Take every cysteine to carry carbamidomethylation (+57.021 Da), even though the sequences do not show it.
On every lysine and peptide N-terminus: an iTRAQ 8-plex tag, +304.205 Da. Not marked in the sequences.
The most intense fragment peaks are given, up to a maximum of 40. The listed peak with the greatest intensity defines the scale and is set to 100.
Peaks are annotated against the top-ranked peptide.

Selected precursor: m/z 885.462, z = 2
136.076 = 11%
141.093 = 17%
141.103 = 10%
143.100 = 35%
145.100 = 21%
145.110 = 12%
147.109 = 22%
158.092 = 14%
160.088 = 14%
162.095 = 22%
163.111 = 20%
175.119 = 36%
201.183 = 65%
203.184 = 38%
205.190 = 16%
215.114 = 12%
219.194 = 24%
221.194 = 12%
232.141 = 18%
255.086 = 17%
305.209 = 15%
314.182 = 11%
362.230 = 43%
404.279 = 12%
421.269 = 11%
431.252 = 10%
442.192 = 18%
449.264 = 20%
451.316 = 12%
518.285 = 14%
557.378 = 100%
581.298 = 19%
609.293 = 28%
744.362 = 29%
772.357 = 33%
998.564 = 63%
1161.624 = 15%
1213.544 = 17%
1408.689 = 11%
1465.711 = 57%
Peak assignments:
136.076  Y immonium
158.092  y1-NH3
175.119  y1
215.114  y2-NH3
232.141  y2
314.182  y3-NH3
362.230  b1
421.269  a2
431.252  b2-H2O
442.192  PATGD internal
449.264  b2
557.378  y5
581.298  a3
609.293  b3
744.362  a4
772.357  b4
998.564  y10
1161.624  y11
1213.544  b9
1408.689  y13
Top candidate: GSCYPATGDLLVGR
Assignment confidence: 0.99
Modified residues: only the fixed ones
Elemental formula: C69[13C]7H124N21[15N]O24S
Calculated monoisotopic mass: 1768.9085 Da
Share of listed intensity explained: 53%
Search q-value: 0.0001
Protein's organism: Homo sapiens
Stretches of unproven order: P5-D9, L10-V12

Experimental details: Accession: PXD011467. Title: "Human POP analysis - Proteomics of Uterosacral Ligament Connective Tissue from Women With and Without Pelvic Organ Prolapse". This sample is of Homo sapiens origin. Conditions of this sample: material: uterosacral ligament connective tissue. Enzymatic digestion was performed using trypsin. Data were collected on Q Exactive.